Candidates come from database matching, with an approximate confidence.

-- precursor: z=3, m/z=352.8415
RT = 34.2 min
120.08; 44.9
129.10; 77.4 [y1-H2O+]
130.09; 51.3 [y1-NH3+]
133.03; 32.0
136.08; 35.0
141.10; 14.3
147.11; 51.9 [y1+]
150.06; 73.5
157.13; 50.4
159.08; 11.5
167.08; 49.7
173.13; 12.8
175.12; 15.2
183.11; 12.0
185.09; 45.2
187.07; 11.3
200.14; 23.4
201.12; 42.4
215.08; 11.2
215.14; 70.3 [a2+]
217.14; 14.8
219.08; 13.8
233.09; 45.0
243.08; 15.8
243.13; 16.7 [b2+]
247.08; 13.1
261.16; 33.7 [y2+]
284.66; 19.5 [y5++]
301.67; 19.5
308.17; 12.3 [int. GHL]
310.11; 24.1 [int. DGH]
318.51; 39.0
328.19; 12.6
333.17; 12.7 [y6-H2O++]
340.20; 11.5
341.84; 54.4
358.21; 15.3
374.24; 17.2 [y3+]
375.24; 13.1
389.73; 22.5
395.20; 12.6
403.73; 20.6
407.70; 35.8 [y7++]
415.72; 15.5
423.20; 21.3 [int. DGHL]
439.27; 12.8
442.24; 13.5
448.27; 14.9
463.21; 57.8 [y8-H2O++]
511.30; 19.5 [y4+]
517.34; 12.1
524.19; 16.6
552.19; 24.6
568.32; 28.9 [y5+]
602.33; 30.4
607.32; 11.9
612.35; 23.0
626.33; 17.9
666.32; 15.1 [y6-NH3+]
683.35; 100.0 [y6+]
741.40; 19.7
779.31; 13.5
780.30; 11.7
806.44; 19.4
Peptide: LEMDGHLNK (almost certain)
Monoisotopic mass: 1055.5070 Da
Precursor error: -4.1 ppm
Explained intensity: 38%

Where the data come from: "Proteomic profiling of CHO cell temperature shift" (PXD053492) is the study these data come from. Species sampled: Cricetulus griseus. Cells were lysed in RIPA buffer with sonication, then digested with trypsin by semi-automated SP3. Peptides were separated by nano C18 reversed-phase LC with a 150 min gradient and analysed by Orbitrap DDA (top 20 HCD) in positive mode. Experimental condition: strain: CHO-K1 (monoclonal antibody producing); material: cells; medium: SFM-II; treatment: temperature shift to 31 °C. The protein sample was treated with trypsin for digestion. Fragmentation by HCD; spectra measured on Orbitrap Eclipse.